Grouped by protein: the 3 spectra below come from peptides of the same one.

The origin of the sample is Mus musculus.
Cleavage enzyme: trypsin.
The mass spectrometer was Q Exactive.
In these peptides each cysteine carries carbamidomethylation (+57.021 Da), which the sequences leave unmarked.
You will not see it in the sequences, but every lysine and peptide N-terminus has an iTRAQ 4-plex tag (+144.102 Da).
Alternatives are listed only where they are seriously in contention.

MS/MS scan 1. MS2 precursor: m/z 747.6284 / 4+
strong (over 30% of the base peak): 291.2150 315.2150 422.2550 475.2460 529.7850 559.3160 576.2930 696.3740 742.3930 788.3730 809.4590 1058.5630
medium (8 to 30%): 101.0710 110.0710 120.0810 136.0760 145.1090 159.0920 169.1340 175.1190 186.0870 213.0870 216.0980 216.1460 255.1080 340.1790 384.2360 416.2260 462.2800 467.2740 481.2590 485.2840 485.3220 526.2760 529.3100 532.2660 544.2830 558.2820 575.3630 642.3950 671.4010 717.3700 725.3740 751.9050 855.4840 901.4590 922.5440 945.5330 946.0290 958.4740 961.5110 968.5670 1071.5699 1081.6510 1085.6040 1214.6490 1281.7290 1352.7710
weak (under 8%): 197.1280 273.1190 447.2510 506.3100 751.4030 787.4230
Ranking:
1. AVCTPDIGGQGNTASTVEYILHHMK (99%)
Fragment ions: 788.3730 -> b6, 559.3160 -> y3, 576.2930 -> b4, 422.2550 -> y2, 696.3740 -> y4, 291.2150 -> y1, 742.3930 -> y11-H2O++, 475.2460 -> b3, 809.4590 -> y5, 315.2150 -> b2, 558.2820 -> b4-H2O, 213.0870 -> internal-PD, 110.0710 -> imm H, 1214.6490 -> y8, 1085.6040 -> y7, 145.1090 -> cleaved tag, 216.1460 -> b1, 901.4590 -> b7, 922.5440 -> y6, 136.0760 -> imm Y, 255.1080 -> internal-GNT-H2O, 751.9050 -> y11++ iso1, 186.0870 -> internal-GQ, 340.1790 -> y4-NH3++, 958.4740 -> b8, 101.0710 -> imm Q, 216.0980 -> internal-NT, 273.1190 -> internal-GNT, 751.4030 -> y11++, 447.2510 -> a3

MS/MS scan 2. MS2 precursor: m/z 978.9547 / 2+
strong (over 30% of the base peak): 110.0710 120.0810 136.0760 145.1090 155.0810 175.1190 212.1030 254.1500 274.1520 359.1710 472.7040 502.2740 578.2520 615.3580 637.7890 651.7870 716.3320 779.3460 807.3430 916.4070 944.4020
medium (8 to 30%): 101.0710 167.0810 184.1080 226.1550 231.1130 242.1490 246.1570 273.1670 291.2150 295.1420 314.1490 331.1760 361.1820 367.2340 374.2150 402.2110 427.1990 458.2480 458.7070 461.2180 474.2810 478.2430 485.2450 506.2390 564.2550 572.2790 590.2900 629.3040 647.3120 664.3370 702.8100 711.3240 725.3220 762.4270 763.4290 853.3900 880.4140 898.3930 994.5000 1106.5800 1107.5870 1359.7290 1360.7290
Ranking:
1. EQTSGCHPNFFLQFT (99%)
Fragment ions: 578.2520 -> b9++, 807.3430 -> b6, 359.1710 -> internal-PNF, 651.7870 -> b10++, 944.4020 -> b7, 110.0710 -> imm H, 916.4070 -> a7, 779.3460 -> a6, 120.0810 -> imm F, 274.1520 -> b1, 472.7040 -> b7++, 145.1090 -> cleaved tag, 402.2110 -> b2, 647.3120 -> b5, 246.1570 -> a1, 590.2900 -> b4, 725.3220 -> b11++, 485.2450 -> b3-H2O, 506.2390 -> internal-PNFF, 374.2150 -> a2, 101.0710 -> imm Q, 629.3040 -> b5-H2O, 572.2790 -> b4-H2O

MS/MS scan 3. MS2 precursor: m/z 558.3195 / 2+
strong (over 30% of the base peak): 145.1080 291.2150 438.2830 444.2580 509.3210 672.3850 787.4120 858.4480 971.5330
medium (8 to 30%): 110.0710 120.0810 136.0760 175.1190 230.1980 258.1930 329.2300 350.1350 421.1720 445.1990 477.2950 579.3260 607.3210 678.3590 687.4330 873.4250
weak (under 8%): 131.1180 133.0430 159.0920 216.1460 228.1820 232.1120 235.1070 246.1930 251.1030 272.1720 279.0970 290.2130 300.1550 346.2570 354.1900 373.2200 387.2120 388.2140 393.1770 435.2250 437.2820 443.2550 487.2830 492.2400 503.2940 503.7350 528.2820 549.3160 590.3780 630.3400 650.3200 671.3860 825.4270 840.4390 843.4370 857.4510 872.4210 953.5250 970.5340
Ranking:
1. IADYAFK (99%)
Fragment ions: 291.2150 -> y1, 438.2830 -> y2, 444.2580 -> b3, 672.3850 -> y4, 145.1080 -> cleaved tag, 858.4480 -> y6, 509.3210 -> y3, 787.4120 -> y5, 258.1930 -> b1, 607.3210 -> b4, 678.3590 -> b5, 230.1980 -> a1, 136.0760 -> imm Y, 350.1350 -> internal-ADY, 120.0810 -> imm F, 579.3260 -> a4, 421.1720 -> internal-ADYA, 329.2300 -> b2, 549.3160 -> p-H2O++, 825.4270 -> b6, 279.0970 -> internal-DY, 840.4390 -> y6-H2O, 251.1030 -> internal-DY-CO, 235.1070 -> internal-YA

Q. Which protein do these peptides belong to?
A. Probable isocitrate dehydrogenase [NAD] gamma 2, mitochondrial (Q8BPC6).

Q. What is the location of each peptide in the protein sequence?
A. IADYAFK (197-203), AVCTPDIGGQGNTASTVEYILHHMK (357-381), EQTSGCHPNFFLQFT (382-396).

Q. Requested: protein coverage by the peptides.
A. Coverage 12% (47/396 residues).